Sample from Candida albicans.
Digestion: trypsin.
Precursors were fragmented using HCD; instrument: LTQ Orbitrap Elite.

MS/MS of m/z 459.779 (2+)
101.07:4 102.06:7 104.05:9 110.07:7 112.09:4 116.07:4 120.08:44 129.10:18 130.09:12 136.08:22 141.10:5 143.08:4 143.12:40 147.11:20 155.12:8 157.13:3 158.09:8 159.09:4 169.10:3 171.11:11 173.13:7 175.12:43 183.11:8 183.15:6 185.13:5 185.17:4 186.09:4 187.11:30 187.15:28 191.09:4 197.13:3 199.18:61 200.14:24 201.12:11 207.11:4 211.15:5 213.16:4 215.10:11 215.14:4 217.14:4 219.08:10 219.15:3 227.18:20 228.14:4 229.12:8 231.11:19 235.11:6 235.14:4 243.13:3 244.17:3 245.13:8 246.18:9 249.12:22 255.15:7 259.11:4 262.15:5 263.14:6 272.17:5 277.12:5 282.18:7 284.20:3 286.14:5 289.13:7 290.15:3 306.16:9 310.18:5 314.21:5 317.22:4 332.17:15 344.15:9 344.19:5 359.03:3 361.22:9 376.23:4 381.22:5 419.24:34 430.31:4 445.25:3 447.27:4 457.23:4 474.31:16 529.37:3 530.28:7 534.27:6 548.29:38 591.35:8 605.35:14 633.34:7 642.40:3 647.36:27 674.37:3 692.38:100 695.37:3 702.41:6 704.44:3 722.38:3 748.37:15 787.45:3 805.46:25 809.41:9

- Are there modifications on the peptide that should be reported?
  None to report.

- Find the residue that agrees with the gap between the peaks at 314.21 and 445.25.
  With a residue mass of 131.04, methionine (M) matches the gap of 131.04.

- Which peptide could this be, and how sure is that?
  ILSMLVSR
Estimated confidence: confident

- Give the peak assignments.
    175.12 y1
  262.15 y2
  361.22 y3
  474.31 y4
  605.35 y5
  692.38 y6
  805.46 y7
  227.18 b2
  314.21 b3
  445.25 b4
  158.09 y1-NH3
  245.13 y2-NH3
  344.19 y3-NH3
  674.37 y6-H2O
  787.45 y7-H2O
  199.18 a2
  332.17 LSM internal
  104.05 immonium M
  112.09 immonium R-NH3

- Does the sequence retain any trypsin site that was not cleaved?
  Count: 0.

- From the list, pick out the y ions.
  y1, y2, y3, y4, y5, y6 and y7.

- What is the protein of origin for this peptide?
  Vacuolar protein sorting-associated protein 74 (CAALFM_C202000WA, A0A1D8PGG5), residues 217 to 224.